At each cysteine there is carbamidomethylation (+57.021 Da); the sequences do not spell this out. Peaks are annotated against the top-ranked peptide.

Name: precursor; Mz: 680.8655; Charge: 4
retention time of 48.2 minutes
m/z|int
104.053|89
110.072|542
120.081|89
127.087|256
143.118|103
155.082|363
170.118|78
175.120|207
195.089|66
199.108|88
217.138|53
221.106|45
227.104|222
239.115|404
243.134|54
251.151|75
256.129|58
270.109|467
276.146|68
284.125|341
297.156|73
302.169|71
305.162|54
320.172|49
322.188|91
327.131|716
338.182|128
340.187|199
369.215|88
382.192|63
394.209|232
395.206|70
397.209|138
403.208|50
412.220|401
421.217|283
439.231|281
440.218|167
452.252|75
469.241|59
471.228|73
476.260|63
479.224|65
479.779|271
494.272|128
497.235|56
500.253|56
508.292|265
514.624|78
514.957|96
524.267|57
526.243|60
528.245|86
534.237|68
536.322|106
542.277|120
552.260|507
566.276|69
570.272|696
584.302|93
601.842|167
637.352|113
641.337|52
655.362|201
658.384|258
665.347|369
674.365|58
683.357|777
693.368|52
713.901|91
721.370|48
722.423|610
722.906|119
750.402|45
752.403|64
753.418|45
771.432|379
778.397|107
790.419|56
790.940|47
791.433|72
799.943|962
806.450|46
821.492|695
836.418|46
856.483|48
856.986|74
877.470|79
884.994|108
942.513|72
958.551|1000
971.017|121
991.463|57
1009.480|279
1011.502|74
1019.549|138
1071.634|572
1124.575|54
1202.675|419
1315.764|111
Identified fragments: 175.120 (y(1) +R), 322.188 (y(2) +F), 508.292 (y(4) +SV), 722.423 (y(5) +K(+86.04)), 821.492 (y(6) +V), 958.551 (y(7) +H), 479.779 (y(7)^2), 1071.634 (y(8) +L), 536.322 (y(8)^2), 1202.675 (y(9) +M), 601.842 (y(9)^2), 1315.764 (y(10) +L), 658.384 (y(10)^2), 722.906 (y(11)^2 +E), 771.432 (y(12)^2 +P), 514.624 (y(12)^3), 799.943 (y(13)^2 +G), 856.483 (y(14)^2 +I), 884.994 (y(15)^2 +G), 942.513 (y(16)^2 +D), 971.017 (y(17)^2 +G), 1019.549 (y(18)^2 +P), 239.115 (b(2) +HT), 338.182 (b(3) +V), 439.231 (b(4) +T), 570.272 (b(5) +M), 683.357 (b(6) +I), 1009.480 (b(10)), 305.162 (y(2)-17), 713.901 (y(11)-18^2), 790.940 (y(13)-18^2), 791.433 (y(13)-17^2), 221.106 (b(2)-18), 320.172 (b(3)-18), 421.217 (b(4)-18), 552.260 (b(5)-18), 665.347 (b(6)-18), 991.463 (b(10)-18), 542.277 (a(5)), 655.362 (a(6)), 127.087 (int. PG-28), 155.082 (int. PG), 199.108 (int. PE-28), 227.104 (int. PE), 243.134 (int. EL), 251.151 (int. LH), 270.109 (int. PGD), 284.125 (int. GPE), 327.131 (int. PGDG), 340.187 (int. PEL), 382.192 (int. MLH), 397.209 (int. IGPE), 440.218 (int. PGDGI), 471.228 (int. PELM), 497.235 (int. PGDGIG), 721.370 (int. PELMLH), 104.053 (immonium M), 110.072 (immonium H), 120.081 (immonium F), 514.957 (y(12)^3 isotope), 856.986 (y(14)^2 isotope)
Rank 1: HTVTMIPGDGIGPELMLHVK(+86.04)SVFR (high, 90%)
Mods: hydroxyisobutyrylation on K20 | Formula: C122H198N32O34S2 | Error: +5.1 ppm | Taxon: Mus musculus | Observed mass: 2719.433 Da | Stretches of unproven order: H1-T2, S21-V22

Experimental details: The biological material was derived from Mus musculus. Digested with trypsin. Recorded with HCD fragmentation (instrument: Q Exactive Plus).